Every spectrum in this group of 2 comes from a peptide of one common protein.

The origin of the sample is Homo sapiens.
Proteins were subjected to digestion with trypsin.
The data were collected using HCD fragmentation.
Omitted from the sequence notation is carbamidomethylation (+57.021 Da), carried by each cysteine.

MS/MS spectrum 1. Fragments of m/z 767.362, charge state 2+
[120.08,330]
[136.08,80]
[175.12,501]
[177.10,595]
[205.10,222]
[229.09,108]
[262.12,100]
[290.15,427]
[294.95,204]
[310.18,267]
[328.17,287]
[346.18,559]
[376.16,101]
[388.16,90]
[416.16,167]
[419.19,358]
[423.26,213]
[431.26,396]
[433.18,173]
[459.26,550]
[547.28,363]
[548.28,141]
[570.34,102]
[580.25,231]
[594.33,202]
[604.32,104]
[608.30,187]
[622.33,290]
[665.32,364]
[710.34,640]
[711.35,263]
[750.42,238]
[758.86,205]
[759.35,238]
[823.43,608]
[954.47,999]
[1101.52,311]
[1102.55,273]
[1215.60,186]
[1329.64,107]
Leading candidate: GFNNFMLYKEDR
Confidence: secure, 99%
Assigned peaks: [(120.08, "imm F"), (136.08, "imm Y"), (175.12, "y1"), (177.10, "a2"), (205.10, "b2"), (229.09, "NN internal"), (262.12, "FN internal"), (290.15, "y2"), (376.16, "FNN internal"), (416.16, "b4-NH3"), (419.19, "y3"), (433.18, "b4"), (547.28, "y4"), (580.25, "b5"), (608.30, "y9(2+)"), (665.32, "y10(2+)"), (710.34, "y5"), (758.86, "prec-NH3(2+)"), (759.35, "prec-NH3(2+) M+1"), (823.43, "y6"), (954.47, "y7"), (1101.52, "y8"), (1215.60, "y9"), (1329.64, "y10")]

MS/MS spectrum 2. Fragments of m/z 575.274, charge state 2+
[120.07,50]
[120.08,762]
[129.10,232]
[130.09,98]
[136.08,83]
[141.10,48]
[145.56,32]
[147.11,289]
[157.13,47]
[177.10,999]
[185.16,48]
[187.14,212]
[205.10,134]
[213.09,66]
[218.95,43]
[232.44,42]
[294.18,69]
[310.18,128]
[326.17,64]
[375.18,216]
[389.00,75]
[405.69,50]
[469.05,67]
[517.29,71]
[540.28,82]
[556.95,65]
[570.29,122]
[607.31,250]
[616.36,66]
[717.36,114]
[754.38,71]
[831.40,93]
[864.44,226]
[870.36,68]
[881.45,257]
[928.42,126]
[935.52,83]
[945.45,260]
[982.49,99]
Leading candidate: GFNNFM(ox)LYK
Confidence: secure, 99%
Assigned peaks: [(120.08, "imm F"), (129.10, "y1-H2O"), (130.09, "y1-NH3"), (136.08, "imm Y"), (147.11, "y1"), (177.10, "a2"), (205.10, "b2"), (310.18, "y2"), (570.29, "y4"), (717.36, "y5"), (831.40, "y6"), (881.45, "y7-CH4SO"), (928.42, "y7-NH3"), (945.45, "y7")]

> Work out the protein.
Killer cell immunoglobulin-like receptor 3DL2 (KIR3DL2, P43630).

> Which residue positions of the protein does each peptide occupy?
GFNNFMLYK (54-62), GFNNFMLYKEDR (54-65).

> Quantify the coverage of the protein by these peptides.
3% of the sequence (12 out of 455 residues).